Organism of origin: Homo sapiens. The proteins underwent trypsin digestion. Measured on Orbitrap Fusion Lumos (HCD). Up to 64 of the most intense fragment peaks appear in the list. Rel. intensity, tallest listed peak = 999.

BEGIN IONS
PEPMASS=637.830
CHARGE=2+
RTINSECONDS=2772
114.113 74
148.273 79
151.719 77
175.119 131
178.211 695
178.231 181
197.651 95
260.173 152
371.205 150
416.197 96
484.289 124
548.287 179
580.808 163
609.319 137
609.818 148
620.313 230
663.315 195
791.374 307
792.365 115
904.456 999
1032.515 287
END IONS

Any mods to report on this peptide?
Yes. Modification list: a diglycine remnant of ubiquitin on K1.

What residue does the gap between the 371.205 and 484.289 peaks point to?
They sit 113.084 apart, and that matches leucine or isoleucine (L/I) (residue mass 113.084).

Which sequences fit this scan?
1) K[GG]QLQDEMLR	0.99

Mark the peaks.
y1	175.119
b2	371.205
b3	484.289
y4	548.287
y5	663.315
y6	791.374
y7	904.456
y8	1032.515

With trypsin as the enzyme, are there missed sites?
None.

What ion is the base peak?
Peak m/z 904.456 -> y7: the last 7 residues (LQDEMLR), charge 1+.